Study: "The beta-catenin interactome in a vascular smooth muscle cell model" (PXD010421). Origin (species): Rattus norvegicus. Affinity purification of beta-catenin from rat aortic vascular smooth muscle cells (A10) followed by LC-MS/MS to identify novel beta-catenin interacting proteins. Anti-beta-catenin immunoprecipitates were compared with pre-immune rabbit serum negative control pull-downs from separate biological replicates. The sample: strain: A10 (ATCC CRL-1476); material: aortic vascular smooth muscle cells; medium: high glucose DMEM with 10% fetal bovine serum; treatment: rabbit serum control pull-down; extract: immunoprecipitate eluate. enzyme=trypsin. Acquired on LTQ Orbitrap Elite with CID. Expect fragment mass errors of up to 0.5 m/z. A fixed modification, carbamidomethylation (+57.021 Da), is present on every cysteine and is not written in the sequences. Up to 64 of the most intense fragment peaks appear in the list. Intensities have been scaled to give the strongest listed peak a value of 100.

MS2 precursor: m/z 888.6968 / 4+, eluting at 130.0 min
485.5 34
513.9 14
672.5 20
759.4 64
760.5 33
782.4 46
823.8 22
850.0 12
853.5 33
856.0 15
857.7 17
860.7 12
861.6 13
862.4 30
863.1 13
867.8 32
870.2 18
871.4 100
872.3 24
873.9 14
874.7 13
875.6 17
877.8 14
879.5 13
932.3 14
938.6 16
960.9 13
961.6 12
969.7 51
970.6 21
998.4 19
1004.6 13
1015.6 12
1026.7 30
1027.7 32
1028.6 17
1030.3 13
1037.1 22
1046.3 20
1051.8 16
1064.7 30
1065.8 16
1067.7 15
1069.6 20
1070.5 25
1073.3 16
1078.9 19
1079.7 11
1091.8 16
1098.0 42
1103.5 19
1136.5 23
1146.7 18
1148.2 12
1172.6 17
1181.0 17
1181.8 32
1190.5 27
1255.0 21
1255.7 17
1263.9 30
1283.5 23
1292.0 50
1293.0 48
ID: no peptide assigned
Measured neutral mass: 3550.758 Da